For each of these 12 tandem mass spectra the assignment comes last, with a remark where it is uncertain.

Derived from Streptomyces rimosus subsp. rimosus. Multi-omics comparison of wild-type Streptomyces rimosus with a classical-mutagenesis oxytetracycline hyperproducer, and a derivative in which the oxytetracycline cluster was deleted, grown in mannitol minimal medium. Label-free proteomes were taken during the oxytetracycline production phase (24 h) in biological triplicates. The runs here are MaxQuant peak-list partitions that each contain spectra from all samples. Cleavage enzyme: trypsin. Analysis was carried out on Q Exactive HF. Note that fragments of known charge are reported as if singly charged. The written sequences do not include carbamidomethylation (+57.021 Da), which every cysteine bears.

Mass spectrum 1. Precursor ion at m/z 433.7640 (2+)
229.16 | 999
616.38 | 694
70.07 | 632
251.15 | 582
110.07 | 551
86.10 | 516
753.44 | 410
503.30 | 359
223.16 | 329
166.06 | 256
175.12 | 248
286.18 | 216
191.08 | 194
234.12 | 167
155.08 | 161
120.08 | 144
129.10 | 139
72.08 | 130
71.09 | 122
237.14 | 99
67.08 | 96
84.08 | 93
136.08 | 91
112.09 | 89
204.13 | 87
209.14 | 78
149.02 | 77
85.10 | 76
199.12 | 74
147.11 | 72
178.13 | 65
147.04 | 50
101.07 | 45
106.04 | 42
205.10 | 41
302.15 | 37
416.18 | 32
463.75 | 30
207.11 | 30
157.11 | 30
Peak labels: y5 (616.38); b2 (251.15); immonium H (110.07); immonium L/I (86.10); y6 (753.44); a2 (223.16); y1 (175.12); immonium R-NH3 (112.09); immonium Q (101.07); y1-H2O (157.11)
Top hit: LHSLIQR (confidence 0.70)
Precursor neutral mass: 865.513 Da

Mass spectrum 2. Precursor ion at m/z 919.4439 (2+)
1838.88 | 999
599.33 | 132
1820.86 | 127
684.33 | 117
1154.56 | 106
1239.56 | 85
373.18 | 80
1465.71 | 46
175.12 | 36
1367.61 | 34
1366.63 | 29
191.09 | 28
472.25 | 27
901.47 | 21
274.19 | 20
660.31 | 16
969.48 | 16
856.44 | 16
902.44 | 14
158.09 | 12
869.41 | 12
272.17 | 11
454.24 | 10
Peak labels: y7 (599.33); b6 (684.33); y14 (1154.56); b13 (1239.56); b3 (373.18); y17 (1465.71); y1 (175.12); b15 (1367.61); y16 (1366.63); b4 (472.25); y11 (969.48); y1-NH3 (158.09); b9 (869.41); b4-H2O (454.24)
Top hit: RTDVPDGGAPGTDGAPAGAR (confidence 0.90)
Calculated mass: 1836.8715 Da | Precursor neutral mass: 1836.873 Da

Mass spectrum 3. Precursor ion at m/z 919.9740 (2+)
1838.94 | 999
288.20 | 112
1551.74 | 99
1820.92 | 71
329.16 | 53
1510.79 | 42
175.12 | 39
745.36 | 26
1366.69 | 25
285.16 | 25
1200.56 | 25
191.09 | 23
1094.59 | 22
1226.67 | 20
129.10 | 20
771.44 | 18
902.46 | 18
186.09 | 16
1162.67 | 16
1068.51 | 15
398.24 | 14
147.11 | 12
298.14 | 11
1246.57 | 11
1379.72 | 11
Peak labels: p (1838.94); y2 (288.20); b15 (1551.74); b3 (329.16); y14 (1510.79); y1 (175.12); b7 (745.36); y10 (1094.59); y7 (771.44); b10 (1068.51)
Top hit: RGDGPYVPPEPVATDLR (confidence 0.90)
Calculated mass: 1837.9323 Da | Precursor neutral mass: 1837.933 Da

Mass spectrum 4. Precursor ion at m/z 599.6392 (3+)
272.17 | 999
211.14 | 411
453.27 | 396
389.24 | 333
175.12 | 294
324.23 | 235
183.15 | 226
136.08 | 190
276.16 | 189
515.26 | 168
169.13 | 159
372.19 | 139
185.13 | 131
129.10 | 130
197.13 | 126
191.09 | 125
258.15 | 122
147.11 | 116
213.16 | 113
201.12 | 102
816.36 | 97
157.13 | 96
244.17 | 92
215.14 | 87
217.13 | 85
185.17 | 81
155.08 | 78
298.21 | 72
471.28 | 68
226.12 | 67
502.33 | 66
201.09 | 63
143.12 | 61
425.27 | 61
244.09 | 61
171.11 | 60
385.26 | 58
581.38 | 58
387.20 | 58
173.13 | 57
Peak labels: y2 (272.17); y1 (175.12); y5 (515.26); b2 (185.13); y8 (816.36); a2 (157.13); b3 (298.21); internal-DAG (244.09); y3 (387.20)
Top hit: LALVAAEEALDDAGADPR (confidence 0.90)
Calculated mass: 1795.8952 Da | Precursor neutral mass: 1795.896 Da

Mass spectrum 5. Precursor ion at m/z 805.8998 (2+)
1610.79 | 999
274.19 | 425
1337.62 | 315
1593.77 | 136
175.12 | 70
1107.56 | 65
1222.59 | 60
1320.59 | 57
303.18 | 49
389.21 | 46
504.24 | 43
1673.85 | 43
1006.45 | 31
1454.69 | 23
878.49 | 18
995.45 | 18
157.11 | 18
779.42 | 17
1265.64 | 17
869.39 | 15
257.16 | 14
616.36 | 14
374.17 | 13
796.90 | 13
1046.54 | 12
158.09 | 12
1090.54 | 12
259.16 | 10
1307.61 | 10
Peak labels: p (1610.79); y2 (274.19); b11 (1337.62); y1 (175.12); b9 (1107.56); b10 (1222.59); b11-NH3 (1320.59); y3 (389.21); y4 (504.24); y12 (1454.69); b7 (878.49); y8 (995.45); y1-H2O (157.11); b6 (779.42); y2-NH3 (257.16); b5 (616.36); p-H2O++ (796.90); y1-NH3 (158.09); b9-NH3 (1090.54)
Top hit: RFVNVYVNDDDVR (confidence 0.99)
Calculated mass: 1609.7849 Da | Precursor neutral mass: 1609.785 Da

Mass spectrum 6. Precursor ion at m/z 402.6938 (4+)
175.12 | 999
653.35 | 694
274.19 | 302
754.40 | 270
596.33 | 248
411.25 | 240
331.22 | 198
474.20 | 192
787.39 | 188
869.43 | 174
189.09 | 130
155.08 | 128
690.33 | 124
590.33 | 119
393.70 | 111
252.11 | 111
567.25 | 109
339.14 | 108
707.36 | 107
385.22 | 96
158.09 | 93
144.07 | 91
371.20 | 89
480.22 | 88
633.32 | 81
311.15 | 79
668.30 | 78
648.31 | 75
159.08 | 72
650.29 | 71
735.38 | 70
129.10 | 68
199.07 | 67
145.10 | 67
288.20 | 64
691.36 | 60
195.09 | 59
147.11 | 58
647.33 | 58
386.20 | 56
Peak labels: y1 (175.12); y6 (653.35); y2 (274.19); y7 (754.40); y5 (596.33); y3 (411.25); y8 (869.43); internal-GGH (252.11); b6 (567.25); b4 (339.14); y1-NH3 (158.09); a4 (311.15); b7 (668.30); internal-TG (159.08); b7-H2O (650.29); internal-GH (195.09)
Top hit: SGGHLDTADTGGQHVR (confidence 0.99)
Calculated mass: 1606.7448 Da | Precursor neutral mass: 1606.746 Da

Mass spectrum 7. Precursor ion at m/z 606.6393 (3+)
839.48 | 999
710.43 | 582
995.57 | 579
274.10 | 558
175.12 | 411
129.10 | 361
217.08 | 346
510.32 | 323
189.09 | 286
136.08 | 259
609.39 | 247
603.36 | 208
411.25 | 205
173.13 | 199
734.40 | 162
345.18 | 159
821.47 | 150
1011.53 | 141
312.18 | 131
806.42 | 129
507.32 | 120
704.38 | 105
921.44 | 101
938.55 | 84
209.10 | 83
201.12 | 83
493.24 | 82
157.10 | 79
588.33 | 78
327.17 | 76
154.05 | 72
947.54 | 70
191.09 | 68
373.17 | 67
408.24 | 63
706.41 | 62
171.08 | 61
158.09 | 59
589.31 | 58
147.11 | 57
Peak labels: y1-H2O (129.10); immonium Y (136.08); b5 (603.36); b6 (734.40); y7 (806.42); y8 (921.44); a6 (706.41); y1 (147.11)
Top hit: RVLYAMYDGGYRPEK (confidence 0.90)
Calculated mass: 1816.8930 Da | Precursor neutral mass: 1816.896 Da

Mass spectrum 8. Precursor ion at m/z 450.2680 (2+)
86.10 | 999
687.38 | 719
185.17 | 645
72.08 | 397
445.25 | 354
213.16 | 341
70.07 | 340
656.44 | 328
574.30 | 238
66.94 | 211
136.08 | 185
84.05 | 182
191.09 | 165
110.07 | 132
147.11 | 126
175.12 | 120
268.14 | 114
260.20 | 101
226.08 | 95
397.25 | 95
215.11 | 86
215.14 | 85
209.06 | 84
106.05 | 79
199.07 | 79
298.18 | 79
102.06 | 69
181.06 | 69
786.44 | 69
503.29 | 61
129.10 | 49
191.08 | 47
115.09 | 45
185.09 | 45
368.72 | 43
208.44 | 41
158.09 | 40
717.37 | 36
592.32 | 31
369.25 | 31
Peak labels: immonium L/I (86.10); y7 (687.38); a2 (185.17); immonium V (72.08); y5 (445.25); b2 (213.16); y6 (574.30); immonium E-H2O (84.05); y1 (175.12); y2-NH3 (215.11); immonium E (102.06); y8 (786.44); y1-NH3 (158.09)
Top hit: IVLEGGVGR (confidence 0.99)
Calculated mass: 898.5236 Da | Precursor neutral mass: 898.521 Da

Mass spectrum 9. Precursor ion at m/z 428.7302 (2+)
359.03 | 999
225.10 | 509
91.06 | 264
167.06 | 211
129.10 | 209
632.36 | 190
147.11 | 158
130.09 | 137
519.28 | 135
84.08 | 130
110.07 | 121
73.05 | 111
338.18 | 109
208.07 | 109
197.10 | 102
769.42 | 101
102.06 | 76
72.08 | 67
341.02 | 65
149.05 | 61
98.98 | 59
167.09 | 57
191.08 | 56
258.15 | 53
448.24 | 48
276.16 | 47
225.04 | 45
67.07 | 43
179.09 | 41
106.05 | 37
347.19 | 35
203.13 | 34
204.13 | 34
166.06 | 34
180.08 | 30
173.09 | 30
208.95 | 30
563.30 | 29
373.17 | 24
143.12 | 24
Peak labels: b2 (225.10); y1-H2O (129.10); y6 (632.36); y1 (147.11); y1-NH3 (130.09); y5 (519.28); immonium K-NH3 (84.08); immonium H (110.07); b3 (338.18); a2 (197.10); y7 (769.42); immonium E (102.06); y2-H2O (258.15); y4 (448.24); y2 (276.16); y3 (347.19); b6-H2O (563.30)
Top hit: SHLATAEK (confidence 0.99)
Calculated mass: 855.4450 Da | Precursor neutral mass: 855.446 Da

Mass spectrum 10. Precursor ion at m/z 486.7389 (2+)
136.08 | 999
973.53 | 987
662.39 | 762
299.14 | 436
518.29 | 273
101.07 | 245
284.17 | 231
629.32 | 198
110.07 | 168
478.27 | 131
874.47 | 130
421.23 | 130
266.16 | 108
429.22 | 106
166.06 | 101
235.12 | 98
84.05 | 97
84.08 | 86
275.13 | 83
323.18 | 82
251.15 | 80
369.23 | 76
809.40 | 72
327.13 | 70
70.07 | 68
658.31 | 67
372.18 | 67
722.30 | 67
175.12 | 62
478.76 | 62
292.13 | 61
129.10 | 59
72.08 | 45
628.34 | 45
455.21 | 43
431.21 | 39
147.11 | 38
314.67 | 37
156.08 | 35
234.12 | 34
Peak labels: immonium Y (136.08); a2 (299.14); y4 (518.29); immonium Q (101.07); y2 (284.17); y5-NH3 (629.32); immonium H (110.07); y3 (421.23); y2-H2O (266.16); internal-PH (235.12); immonium Q-NH3 (84.05); immonium K-NH3 (84.08); internal-HH (275.13); y6 (809.40); b2 (327.13); immonium P (70.07); internal-PHH (372.18); internal-YQ (292.13); y1-H2O (129.10); y1 (147.11)
Top hit: YYQPHHK (confidence 0.99)
Calculated mass: 971.4613 Da | Precursor neutral mass: 971.463 Da

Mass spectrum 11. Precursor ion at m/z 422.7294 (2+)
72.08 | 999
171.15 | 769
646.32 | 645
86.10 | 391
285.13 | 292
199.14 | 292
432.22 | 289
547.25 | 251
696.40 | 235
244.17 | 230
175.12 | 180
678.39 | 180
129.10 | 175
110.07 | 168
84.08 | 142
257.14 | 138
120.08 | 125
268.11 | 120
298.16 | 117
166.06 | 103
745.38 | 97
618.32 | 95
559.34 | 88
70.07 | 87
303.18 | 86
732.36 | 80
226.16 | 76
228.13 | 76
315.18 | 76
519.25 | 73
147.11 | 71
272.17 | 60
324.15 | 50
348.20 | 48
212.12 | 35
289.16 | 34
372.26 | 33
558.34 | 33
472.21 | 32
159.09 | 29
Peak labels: immonium V (72.08); a2 (171.15); y6 (646.32); b2 (199.14); y4 (432.22); y5 (547.25); y1 (175.12); y7 (745.38); y3 (303.18)
Top hit: VVVDEGAR (confidence 0.99)
Calculated mass: 843.4450 Da | Precursor neutral mass: 843.444 Da

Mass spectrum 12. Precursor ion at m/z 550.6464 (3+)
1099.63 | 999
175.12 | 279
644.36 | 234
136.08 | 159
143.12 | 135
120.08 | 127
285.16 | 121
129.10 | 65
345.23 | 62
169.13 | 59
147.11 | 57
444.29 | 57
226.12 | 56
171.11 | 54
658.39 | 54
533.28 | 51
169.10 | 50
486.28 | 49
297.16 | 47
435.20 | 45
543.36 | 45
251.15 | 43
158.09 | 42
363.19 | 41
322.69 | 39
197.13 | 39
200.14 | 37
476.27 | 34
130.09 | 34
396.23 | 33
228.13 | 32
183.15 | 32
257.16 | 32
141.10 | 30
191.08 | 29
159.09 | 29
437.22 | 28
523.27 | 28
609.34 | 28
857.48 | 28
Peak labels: y6 (644.36); a2 (143.12); b3 (285.16); y1-H2O (129.10); y1 (147.11); internal-PGA (226.12); b2 (171.11); internal-PGAA (297.16); y3 (363.19); y6++ (322.69); y4 (476.27); y1-NH3 (130.09); internal-PGAAV (396.23); a3 (257.16); y8 (857.48)
Top hit: GINLPGAAVNVPALSEK (confidence 0.90)
Calculated mass: 1648.9148 Da | Precursor neutral mass: 1648.917 Da